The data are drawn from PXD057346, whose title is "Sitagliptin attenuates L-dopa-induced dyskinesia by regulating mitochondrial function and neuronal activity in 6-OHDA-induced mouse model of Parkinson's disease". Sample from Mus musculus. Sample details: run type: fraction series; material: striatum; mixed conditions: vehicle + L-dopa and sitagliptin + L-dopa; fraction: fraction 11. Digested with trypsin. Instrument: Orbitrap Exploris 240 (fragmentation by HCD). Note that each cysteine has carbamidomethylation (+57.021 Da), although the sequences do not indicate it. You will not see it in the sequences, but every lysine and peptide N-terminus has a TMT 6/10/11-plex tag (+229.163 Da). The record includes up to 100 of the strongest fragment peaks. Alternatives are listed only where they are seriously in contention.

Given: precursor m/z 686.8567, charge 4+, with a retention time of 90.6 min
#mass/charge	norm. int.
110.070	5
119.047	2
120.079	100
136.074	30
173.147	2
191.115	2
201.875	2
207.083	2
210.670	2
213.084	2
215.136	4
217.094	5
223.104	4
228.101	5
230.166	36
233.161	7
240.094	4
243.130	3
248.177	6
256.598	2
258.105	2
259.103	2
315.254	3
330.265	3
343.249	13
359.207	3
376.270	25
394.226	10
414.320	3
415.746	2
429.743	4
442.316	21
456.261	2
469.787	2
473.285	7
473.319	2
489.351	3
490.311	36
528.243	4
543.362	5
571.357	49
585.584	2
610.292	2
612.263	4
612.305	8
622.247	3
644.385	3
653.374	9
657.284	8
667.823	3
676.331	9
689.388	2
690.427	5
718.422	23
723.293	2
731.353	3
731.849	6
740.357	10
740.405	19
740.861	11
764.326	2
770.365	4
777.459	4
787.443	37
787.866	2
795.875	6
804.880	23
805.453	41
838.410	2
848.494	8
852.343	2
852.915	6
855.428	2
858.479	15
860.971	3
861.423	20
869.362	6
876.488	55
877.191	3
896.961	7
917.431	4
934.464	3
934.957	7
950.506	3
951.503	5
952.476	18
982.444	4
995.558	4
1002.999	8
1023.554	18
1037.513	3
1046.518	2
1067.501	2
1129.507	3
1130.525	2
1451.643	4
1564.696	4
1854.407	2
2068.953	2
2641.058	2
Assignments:
- 120.08: imm. F
- 136.07: imm. Y
- 213.08: int DP
- 215.14: int LE-CO
- 230.17: tag ion
- 240.09: int EQ-H2O
- 243.13: int LE
- 258.11: int EQ
- 315.25: a1
- 343.25: b1
- 376.27: y1
- 414.32: a2
- 442.32: b2
- 473.29: y2-NH3
- 490.31: y2
- 528.24: int QQRD
- 543.36: a3
- 571.36: b3
- 612.31: y8++
- 653.37: y3
- 667.82: y9-NH3++
- 676.33: y9++
- 690.43: a4
- 718.42: b4
- 731.35: y10-H2O++
- 731.85: y10-NH3++
- 740.36: y10++
- 740.41: y4
- 740.86: y10++ 13C
- 777.46: a5
- 787.44: b5-H2O
- 795.88: y11-H2O++
- 804.88: y11++
- 805.45: b5
- 848.49: a6
- 852.92: y12-NH3++
- 855.43: y5
- 858.48: b6-H2O
- 861.42: y12++
- 876.49: b6
- 896.96: b13++
- 934.46: y6-H2O
- 934.96: y13++
- 952.48: y6
- 995.56: a7
- 1003.00: b15++
- 1023.55: b7
- 1037.51: b16-H2O++
- 1046.52: b16++
- 1067.50: y7
Hits:
* LVEFSAFLEQQRDPDSYNK: 0.99
Chemical formula: C118[13C]8H192N28[15N]2O38; Precursor error: -9.0 ppm; Explained intensity: 82%; Bonds covered: 18 of 18; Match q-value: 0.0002; Protein's organism: Mus musculus